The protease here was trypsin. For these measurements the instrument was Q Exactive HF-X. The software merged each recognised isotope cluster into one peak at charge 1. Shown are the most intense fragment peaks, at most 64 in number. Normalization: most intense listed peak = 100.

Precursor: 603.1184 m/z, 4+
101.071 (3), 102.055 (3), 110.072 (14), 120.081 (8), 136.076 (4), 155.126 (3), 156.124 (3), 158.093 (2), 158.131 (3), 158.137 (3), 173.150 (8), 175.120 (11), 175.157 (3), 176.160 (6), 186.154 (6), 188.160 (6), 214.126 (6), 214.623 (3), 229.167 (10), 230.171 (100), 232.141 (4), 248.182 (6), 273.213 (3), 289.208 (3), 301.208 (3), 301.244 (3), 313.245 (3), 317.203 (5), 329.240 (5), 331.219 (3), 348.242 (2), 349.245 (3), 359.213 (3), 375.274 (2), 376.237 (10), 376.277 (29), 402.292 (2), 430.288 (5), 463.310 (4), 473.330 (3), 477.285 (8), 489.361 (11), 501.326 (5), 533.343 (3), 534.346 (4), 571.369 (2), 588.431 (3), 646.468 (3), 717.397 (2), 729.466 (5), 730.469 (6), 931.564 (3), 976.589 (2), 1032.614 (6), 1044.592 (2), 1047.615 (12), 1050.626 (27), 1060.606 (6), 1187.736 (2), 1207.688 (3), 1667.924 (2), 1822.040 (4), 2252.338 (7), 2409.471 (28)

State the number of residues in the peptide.
The peptide is 12 residues long.

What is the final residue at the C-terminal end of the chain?
Lysine [K].

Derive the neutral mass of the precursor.
The m/z less the proton mass (1.00728), all multiplied by 4, is 2408.444 Da.

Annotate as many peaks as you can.
376.277: y1, 489.361: y2, 588.431: y3, 317.203: b1, 931.564: b4, 1060.606: b5, 1822.040: b9, 289.208: a1, 646.468: a2, 1032.614: a5, 2409.471: precursor, 101.071: Imm-Q, 102.055: Imm-E, 120.081: Imm-F, 230.171: whole tag

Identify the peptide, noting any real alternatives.
1. [+229.1629]-SK[+229.1629]QEEFQK[+229.1629]EVLK[+229.1629], near certain, 99%

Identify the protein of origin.
Beclin 1-associated autophagy-related key regulator (ATG14, Q6ZNE5), residues 87 to 98.

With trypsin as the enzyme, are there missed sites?
Missed after K2 and K8; count 2.